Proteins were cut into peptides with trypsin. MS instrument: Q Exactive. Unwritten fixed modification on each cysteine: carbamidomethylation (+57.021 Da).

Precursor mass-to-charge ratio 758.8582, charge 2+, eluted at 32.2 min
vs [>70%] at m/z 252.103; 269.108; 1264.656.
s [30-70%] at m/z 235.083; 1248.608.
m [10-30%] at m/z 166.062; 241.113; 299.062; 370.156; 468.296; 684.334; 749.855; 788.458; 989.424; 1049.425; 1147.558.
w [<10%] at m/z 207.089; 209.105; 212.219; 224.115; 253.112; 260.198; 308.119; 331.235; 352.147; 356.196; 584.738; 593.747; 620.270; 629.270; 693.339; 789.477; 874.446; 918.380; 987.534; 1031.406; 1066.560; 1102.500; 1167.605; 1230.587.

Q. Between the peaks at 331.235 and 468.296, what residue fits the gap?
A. gap=137.061; residue=histidine (H); residue mass=137.059

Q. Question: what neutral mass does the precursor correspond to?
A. 1515.702 Da, obtained as 2 × (m/z − 1.00728).

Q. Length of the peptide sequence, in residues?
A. 12 residues.

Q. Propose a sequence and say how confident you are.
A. MHTCLDQYHALK
Conf.: 99%

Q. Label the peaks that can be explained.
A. 269.11 [b2], 1248.61 [y10], 1147.56 [y9], 749.86 [precursor-H2O++], 370.16 [b3], 468.30 [y4], 241.11 [a2], 1049.43 [b8], 684.33 [y11-H2O++], 693.34 [y11++], 593.75 [b9++], 874.45 [y7], 629.27 [b10++], 331.24 [y3], 1031.41 [b8-H2O], 987.53 [y8], 584.74 [b9-H2O++], 260.20 [y2], 209.11 [internal HA], 352.15 [b3-H2O]

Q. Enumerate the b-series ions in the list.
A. b2, b3, b8, b9 and b10.

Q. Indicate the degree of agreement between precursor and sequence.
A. From the calculated m/z, 758.8554, an error of +3.7 ppm follows.